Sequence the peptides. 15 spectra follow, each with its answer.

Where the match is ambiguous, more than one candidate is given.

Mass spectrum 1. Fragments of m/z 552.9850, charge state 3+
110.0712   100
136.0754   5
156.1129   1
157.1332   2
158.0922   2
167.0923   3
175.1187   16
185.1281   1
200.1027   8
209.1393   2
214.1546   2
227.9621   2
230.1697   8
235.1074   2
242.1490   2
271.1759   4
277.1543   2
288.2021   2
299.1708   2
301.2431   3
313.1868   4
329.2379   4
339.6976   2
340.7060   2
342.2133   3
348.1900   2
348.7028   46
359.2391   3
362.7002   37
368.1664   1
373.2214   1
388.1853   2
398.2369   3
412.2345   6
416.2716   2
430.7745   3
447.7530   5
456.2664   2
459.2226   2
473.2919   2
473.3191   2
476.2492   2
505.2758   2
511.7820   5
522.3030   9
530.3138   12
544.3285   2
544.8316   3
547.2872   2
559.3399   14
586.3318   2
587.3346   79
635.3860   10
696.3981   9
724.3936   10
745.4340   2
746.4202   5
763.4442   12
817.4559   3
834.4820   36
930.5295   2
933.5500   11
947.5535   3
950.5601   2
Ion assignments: y1 (175.12), y2 (288.20), y3 (359.24), y4 (522.30), y5 (635.39), y6 (763.44), y7 (834.48), y8 (933.55), b1 (329.24), b2 (416.27), b3 (473.29), b4 (530.31), b5 (587.33), b6 (724.39), b6²⁺ (362.70), b7²⁺ (412.23), b8²⁺ (447.75), b9²⁺ (511.78), y1-NH3 (158.09), y2-NH3 (271.18), y3-NH3 (342.21), y4-NH3 (505.28), y6-NH3 (746.42), y7-NH3 (817.46), a1 (301.24), a5 (559.34), a6 (696.40), int(AI-CO) (157.13), int(AI) (185.13), int(AQ) (200.10), int(QI-CO) (214.15), int(YA) (235.11), int(QI) (242.15), int(IY) (277.15), int(VAQ) (299.17), int(AQI) (313.19), int(IYA) (348.19), int(AQIY) (476.25), Imm-H (110.07), Imm-Y (136.08), cleaved tag (230.17)
Assignment: [TMT6plex]-VSGGGHVAQIYAIR (almost certain, 99%)

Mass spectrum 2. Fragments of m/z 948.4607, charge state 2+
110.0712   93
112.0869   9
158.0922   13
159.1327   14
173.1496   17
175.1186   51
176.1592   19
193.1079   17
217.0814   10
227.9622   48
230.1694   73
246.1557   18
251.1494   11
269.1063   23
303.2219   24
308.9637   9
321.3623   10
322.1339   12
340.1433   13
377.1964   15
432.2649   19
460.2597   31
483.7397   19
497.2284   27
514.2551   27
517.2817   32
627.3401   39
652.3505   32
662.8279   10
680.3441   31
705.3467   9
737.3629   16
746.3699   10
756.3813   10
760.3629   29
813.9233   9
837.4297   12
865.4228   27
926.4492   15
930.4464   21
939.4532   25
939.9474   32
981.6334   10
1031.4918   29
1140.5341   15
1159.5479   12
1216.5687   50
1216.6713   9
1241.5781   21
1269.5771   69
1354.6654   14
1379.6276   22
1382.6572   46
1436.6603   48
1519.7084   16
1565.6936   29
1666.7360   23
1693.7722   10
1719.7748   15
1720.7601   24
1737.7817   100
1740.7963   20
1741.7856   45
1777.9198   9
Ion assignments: y1 (175.12), y2 (246.16), y3 (377.20), y4 (514.26), y5 (627.34), y6 (756.38), y8 (930.45), y9 (1031.49), y10 (1159.55), y11 (1216.57), y12 (1379.63), y13 (1436.66), y14 (1565.69), b2 (460.26), b3 (517.28), b4 (680.34), b5 (737.36), b6 (865.42), b9 (1140.53), b10 (1269.58), b11 (1382.66), b12 (1519.71), b12²⁺ (760.36), y1-NH3 (158.09), y4-NH3 (497.23), a1 (303.22), a2 (432.26), a4 (652.35), a6 (837.43), a10 (1241.58), a11 (1354.67), parent-H2O²⁺ (939.45), parent-NH3²⁺ (939.95), int(SE) (217.08), int(IH) (251.15), int(HM) (269.11), int(HMA) (340.14), Imm-H (110.07), Imm-R-NH3 (112.09), cleaved tag (230.17)
Assignment: [TMT6plex]-TEGYGQTSSEIHMAR (almost certain, 99%)

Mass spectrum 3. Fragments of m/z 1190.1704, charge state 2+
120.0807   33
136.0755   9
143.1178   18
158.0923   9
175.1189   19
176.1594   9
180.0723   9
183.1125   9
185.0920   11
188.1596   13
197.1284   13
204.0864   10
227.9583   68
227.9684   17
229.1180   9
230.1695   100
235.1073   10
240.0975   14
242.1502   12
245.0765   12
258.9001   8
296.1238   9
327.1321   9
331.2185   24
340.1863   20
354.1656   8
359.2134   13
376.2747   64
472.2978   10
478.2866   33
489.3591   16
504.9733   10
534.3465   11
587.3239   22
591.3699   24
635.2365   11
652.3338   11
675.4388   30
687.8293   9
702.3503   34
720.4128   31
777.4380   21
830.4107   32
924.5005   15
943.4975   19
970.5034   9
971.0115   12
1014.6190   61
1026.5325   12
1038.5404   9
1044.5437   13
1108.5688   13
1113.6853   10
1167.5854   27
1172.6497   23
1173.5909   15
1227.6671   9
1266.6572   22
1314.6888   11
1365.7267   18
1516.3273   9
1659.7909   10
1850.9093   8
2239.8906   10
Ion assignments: y1 (376.27), y2 (489.36), y3 (675.44), y6 (1014.62), y7 (1113.69), b1 (331.22), b2 (478.29), b3 (591.37), b4 (720.41), b5 (777.44), b6 (924.50), b7 (1038.54), b8 (1167.59), b9 (1266.66), b10 (1365.73), int(PLE) (340.19), Imm-F (120.08), cleaved tag (230.17)
Assignment: [TMT6plex]-TFLEGFNEVVPLEWLK[TMT6plex] (almost certain, 99%)

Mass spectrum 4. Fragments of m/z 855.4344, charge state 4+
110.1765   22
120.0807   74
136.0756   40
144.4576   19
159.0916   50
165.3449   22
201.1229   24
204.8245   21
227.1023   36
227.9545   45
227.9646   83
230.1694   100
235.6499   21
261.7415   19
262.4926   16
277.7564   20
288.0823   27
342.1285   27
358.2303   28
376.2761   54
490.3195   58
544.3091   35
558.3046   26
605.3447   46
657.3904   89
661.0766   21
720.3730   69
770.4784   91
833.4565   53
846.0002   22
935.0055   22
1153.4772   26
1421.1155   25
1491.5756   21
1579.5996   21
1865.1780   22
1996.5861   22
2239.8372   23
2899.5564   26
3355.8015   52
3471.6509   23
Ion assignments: y1 (376.28), y2 (490.32), y3 (605.34), y4 (720.37), y5 (833.46), b1 (358.23), b2 (544.31), b3 (657.39), b4 (770.48), y8-H2O²⁺ (558.30), int(PE) (227.10), int(DGD) (288.08), int(DPE) (342.13), Imm-F (120.08), Imm-W (159.09), cleaved tag (230.17)
Assignment: [TMT6plex]-QWIIFDGDVDPEWVENLNSVLDDNK[TMT6plex] (highly likely, 90%)

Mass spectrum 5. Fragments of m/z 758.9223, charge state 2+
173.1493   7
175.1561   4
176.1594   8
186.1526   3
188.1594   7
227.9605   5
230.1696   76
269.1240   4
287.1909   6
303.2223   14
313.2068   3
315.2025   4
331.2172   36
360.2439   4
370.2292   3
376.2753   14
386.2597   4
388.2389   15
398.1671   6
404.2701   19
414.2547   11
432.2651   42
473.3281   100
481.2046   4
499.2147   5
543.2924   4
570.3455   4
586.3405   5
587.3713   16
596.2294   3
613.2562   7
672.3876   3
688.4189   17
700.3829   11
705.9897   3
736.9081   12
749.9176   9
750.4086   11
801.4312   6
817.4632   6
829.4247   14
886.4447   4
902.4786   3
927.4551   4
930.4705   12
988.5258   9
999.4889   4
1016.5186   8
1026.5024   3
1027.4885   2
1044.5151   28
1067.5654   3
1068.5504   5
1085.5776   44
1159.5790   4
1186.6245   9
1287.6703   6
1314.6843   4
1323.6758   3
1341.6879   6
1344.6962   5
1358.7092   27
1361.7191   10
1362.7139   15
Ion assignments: y1 (376.28), y2 (473.33), y3 (587.37), y4 (688.42), y5 (817.46), y7 (988.53), y8 (1085.58), y8²⁺ (543.29), y9 (1186.62), b1 (331.22), b2 (432.27), b4 (586.34), b5 (700.38), b6 (829.42), b7 (930.47), b8 (1044.52), y3-NH3 (570.35), y8-H2O (1067.57), y8-NH3 (1068.55), b2-H2O (414.25), b8-H2O (1026.50), b8-NH3 (1027.49), a1 (303.22), a2 (404.27), a5 (672.39), a6 (801.43), a7 (902.48), a8 (1016.52), parent-H2O²⁺ (749.92), parent-NH3²⁺ (750.41), int(PGN) (269.12), int(PGNE) (398.17), int(PGNET) (499.21), int(PGNETN) (613.26), cleaved tag (230.17)
Assignment: [TMT6plex]-TTPGNETNPK[TMT6plex] (almost certain, 99%)

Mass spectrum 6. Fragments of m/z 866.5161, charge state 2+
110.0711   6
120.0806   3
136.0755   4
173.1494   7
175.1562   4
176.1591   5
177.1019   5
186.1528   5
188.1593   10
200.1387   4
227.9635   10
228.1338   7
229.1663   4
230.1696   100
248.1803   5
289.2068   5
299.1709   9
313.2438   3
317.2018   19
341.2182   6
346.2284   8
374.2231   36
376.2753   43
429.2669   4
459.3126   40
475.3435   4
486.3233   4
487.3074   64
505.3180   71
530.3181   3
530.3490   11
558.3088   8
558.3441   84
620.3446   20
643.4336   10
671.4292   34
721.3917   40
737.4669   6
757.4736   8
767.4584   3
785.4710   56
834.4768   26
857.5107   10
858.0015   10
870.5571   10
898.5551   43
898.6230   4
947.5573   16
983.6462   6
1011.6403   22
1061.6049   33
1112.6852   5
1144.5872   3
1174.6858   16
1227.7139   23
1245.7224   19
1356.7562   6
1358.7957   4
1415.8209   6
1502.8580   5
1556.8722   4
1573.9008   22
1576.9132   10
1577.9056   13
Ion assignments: y1 (376.28), y2 (505.32), y3 (620.34), y4 (721.39), y5 (834.48), y6 (947.56), y7 (1061.60), y8 (1174.69), y9 (1245.72), y10 (1358.80), y11 (1415.82), b1 (317.20), b2 (374.22), b3 (487.31), b4 (558.34), b5 (671.43), b6 (785.47), b7 (898.56), b8 (1011.64), b9 (1112.69), b10 (1227.71), b11 (1356.76), b6-H2O (767.46), a1 (289.21), a2 (346.23), a3 (459.31), a4 (530.35), a5 (643.43), a6 (757.47), a7 (870.56), a8 (983.65), parent-H2O²⁺ (857.51), parent-NH3²⁺ (858.00), int(IN-CO) (200.14), int(IN) (228.13), int(AIN) (299.17), int(INL) (341.22), cleaved tag (230.17)
Assignment: [TMT6plex]-SGIAINLITDEK[TMT6plex] (almost certain, 99%)

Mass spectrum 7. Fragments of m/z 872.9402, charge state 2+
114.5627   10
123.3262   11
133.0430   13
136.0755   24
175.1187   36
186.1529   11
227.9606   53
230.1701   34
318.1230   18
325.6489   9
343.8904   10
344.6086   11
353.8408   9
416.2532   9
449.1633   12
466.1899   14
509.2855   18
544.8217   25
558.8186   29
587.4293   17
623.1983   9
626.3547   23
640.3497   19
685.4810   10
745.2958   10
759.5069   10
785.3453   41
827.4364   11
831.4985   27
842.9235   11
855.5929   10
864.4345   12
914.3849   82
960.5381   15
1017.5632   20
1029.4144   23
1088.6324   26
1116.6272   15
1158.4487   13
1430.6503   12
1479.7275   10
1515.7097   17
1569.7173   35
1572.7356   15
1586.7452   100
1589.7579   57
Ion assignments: y1 (175.12), y3 (466.19), y6 (785.35), y7 (914.38), y8 (1029.41), y9 (1158.45), b1 (587.43), b3 (831.50), b4 (960.54), b5 (1017.56), b5²⁺ (509.29), b6 (1116.63), b6²⁺ (558.82), b7²⁺ (640.35), y2-NH3 (318.12), y3-NH3 (449.16), a6 (1088.63), parent-NH3²⁺ (864.43), Imm-C(cam) (133.04), Imm-Y (136.08), cleaved tag (230.17)
Assignment: [TMT6plex]-K[TMT6plex]EDEGVYMC[Carbamidomethyl]R (almost certain, 99%)

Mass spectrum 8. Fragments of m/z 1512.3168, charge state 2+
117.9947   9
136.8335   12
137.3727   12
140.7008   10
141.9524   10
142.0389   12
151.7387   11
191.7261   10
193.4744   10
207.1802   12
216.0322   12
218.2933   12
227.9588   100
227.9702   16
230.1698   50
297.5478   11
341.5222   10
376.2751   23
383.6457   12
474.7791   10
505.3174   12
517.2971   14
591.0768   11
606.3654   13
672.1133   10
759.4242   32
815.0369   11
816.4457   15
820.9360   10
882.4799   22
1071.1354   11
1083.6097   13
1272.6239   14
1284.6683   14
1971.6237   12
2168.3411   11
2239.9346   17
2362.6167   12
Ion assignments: y1 (376.28), y2 (505.32), y3 (606.37), y5 (882.48), y8 (1272.62), b2 (517.30), b4 (759.42), b5 (816.45), b8 (1083.61), b10 (1284.67), cleaved tag (230.17)
Assignment: [TMT6plex]-WTLEGPLGSNIILQFQDFETEK[TMT6plex] (highly likely, 90%)

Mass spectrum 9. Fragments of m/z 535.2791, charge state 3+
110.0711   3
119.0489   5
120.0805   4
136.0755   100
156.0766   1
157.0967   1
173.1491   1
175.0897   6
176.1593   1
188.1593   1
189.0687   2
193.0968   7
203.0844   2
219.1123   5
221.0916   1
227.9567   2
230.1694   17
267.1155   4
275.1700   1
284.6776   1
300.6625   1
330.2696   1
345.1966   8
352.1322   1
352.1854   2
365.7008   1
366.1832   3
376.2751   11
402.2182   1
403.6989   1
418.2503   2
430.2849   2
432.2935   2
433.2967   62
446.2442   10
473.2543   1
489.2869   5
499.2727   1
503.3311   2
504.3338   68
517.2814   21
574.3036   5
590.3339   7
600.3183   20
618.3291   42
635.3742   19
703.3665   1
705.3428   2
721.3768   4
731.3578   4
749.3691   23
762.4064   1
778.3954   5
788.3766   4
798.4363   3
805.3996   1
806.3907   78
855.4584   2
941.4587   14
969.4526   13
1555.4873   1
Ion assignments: y1 (376.28), y2 (433.30), y3 (504.33), y4 (635.37), y5 (798.44), y6 (855.46), b1 (345.20), b2 (446.24), b3 (517.28), b4 (618.33), b5 (749.37), b6 (806.39), b7 (969.45), b3-H2O (499.27), b4-H2O (600.32), b5-H2O (731.36), b6-H2O (788.38), a2 (418.25), a3 (489.29), a4 (590.33), a5 (721.38), a6 (778.40), a7 (941.46), int(MA-CO) (175.09), int(MG) (189.07), int(GY-CO) (193.10), int(MA) (203.08), int(GY) (221.09), int(MGY) (352.13), Imm-Y (136.08), cleaved tag (230.17)
Assignment: [TMT6plex]-DTATMGYMAGK[TMT6plex] (almost certain, 99%)

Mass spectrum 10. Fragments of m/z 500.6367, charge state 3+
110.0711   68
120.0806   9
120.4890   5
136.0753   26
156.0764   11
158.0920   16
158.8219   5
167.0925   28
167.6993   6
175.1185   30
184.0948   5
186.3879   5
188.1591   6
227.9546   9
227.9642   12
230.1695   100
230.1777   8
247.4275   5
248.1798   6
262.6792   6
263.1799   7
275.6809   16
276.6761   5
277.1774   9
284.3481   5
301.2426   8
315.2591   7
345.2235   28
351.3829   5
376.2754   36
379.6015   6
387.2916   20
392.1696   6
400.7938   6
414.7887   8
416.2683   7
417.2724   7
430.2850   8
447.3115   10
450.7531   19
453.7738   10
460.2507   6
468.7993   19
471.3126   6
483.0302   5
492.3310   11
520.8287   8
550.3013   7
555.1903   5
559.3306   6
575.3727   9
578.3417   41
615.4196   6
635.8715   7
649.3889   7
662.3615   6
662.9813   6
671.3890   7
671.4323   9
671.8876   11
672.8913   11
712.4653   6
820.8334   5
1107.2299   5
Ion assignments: y1 (175.12), y3 (345.22), y4 (460.25), b2 (471.31), b3²⁺ (414.79), b5²⁺ (520.83), b6²⁺ (578.34), y1-NH3 (158.09), a1 (315.26), cleaved tag (230.17)
Assignment: [TMT6plex]-LQK[TMT6plex]PDDVAR (highly likely, 95%)

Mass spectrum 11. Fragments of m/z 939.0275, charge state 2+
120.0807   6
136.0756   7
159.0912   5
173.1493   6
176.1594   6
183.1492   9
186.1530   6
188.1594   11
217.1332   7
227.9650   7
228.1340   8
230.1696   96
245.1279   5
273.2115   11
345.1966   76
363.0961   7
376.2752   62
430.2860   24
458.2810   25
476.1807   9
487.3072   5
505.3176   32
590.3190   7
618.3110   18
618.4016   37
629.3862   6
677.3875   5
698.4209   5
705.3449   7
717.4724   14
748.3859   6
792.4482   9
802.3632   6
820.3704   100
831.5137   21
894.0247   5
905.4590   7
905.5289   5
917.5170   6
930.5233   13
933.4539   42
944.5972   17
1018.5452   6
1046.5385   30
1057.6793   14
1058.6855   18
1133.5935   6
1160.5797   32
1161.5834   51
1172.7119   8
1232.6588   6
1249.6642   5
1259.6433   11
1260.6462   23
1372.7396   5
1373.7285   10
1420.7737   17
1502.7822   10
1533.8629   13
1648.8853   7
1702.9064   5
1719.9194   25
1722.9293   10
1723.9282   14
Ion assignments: y1 (376.28), y2 (505.32), y3 (618.40), y4 (717.47), y5 (831.51), y6 (944.60), y7 (1057.68), y8 (1172.71), b1 (345.20), b2 (458.28), b3 (618.31), b4 (705.34), b5 (820.37), b6 (933.45), b7 (1046.54), b8 (1160.58), b9 (1259.64), b10 (1372.74), y2-H2O (487.31), b5-H2O (802.36), a2 (430.29), a3 (590.32), a6 (905.46), a7 (1018.55), int(LN) (228.13), int(C[Carbamidomethyl]SD) (363.10), int(IC[Carbamidomethyl]SD) (476.18), cleaved tag (230.17), y7+i (1058.69)
Assignment: [TMT6plex]-DIC[Carbamidomethyl]SDILNVLEK[TMT6plex] (almost certain, 99%)

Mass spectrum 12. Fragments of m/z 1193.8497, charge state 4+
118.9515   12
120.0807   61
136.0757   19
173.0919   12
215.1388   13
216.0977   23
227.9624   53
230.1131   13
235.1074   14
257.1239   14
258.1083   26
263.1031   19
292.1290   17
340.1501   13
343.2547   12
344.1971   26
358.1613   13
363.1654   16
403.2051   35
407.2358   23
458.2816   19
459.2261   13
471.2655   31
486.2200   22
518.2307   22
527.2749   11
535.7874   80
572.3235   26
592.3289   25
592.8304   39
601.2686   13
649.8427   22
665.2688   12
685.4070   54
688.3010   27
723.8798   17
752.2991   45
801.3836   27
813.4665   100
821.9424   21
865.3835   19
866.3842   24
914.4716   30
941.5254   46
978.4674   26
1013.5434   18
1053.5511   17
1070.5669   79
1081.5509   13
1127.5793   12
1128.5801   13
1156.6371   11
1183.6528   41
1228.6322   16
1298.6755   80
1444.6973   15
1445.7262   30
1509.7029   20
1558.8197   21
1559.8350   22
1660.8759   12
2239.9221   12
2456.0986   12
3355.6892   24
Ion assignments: y3 (403.21), y4 (518.23), y5 (665.27), y6 (752.30), y7 (865.38), y8 (978.47), b1 (343.25), b2 (458.28), b3 (572.32), b4 (685.41), b5 (813.47), b6 (941.53), b7 (1070.57), b8 (1183.65), b9 (1298.68), b11 (1558.82), y5-CH4SO (601.27), y6-CH4SO (688.30), y7-CH4SO (801.38), y8-CH4SO (914.47), y9-CH4SO (1013.54), y10-CH4SO (1127.58), y11-CH4SO (1228.63), y13-CH4SO (1444.70), b7-NH3 (1053.55), int(TA) (173.09), int(LT) (215.14), int(SQ) (216.10), int(QT) (230.11), int(DF-CO) (235.11), int(QQ) (257.12), int(QE) (258.11), int(DF) (263.10), int(YQ) (292.13), int(EID-H2O) (340.15), int(EID) (358.16), int(YQA) (363.17), int(QEID) (486.22), Imm-F (120.08), Imm-Y (136.08), y10-CH4SO+i (1128.58), b11+i (1559.84)
Assignment: [TMT6plex]-LDNLQQEIDFLTALYQAELSQMQTQISETNVILSM[Oxidation]DNNR (highly likely, 90%)

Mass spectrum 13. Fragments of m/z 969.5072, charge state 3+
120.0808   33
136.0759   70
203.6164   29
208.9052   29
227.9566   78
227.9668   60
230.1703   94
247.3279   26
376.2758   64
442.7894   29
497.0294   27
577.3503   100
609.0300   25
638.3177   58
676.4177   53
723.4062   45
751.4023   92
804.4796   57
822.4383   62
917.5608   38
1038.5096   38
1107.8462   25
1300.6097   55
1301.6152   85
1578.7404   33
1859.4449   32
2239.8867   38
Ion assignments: y1 (376.28), y3 (577.35), y4 (676.42), y5 (804.48), y6 (917.56), b4 (638.32), b5 (751.40), b6 (822.44), b8 (1038.51), b10 (1300.61), a5 (723.41), Imm-F (120.08), Imm-Y (136.08), cleaved tag (230.17), b10+i (1301.62)
Assignment: [TMT6plex]-GYMGIATDFDLQGDYILQVNSK[TMT6plex] (highly likely, 90%)

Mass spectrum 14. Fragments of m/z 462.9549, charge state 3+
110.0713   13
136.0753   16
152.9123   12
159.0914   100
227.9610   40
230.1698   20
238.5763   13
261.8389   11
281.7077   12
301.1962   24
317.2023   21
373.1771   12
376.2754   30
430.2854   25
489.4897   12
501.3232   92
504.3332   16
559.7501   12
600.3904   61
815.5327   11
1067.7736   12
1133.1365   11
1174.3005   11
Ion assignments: y1 (376.28), y2 (504.33), y3²⁺ (301.20), b1 (317.20), b2 (430.29), b3 (501.32), b4 (600.39), Imm-W (159.09), cleaved tag (230.17)
Assignment: [TMT6plex]-SLAVWPQK[TMT6plex] (almost certain, 99%)

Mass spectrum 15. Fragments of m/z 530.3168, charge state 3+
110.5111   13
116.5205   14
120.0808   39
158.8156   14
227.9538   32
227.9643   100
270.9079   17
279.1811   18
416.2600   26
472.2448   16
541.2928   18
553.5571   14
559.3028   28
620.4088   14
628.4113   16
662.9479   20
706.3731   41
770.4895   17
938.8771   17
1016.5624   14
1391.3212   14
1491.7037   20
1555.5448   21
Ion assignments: y4 (416.26), y6 (628.41), y8 (770.49), b3 (559.30), b4 (706.37), b3-H2O (541.29), Imm-F (120.08)
Assignment: [TMT6plex]-NQSFIAAVIGAIR (highly likely, 90%)

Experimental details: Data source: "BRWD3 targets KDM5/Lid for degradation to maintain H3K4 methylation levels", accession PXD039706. Sample organism: Drosophila melanogaster. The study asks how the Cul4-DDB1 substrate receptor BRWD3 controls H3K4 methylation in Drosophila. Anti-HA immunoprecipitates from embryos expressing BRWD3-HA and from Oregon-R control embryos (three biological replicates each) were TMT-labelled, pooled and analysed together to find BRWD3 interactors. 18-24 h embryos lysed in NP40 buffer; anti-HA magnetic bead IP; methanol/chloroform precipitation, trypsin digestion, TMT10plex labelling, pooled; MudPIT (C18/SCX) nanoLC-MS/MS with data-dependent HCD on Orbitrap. Conditions of this sample: material: embryos; time: 18-24 h after egg laying; extract: anti-HA immunoprecipitation; mixed conditions: BRWD3-HA IP and Oregon-R control IP, 3 replicates each. The peptides come from proteins digested with trypsin. Fragmentation: HCD; instrument: Orbitrap Fusion.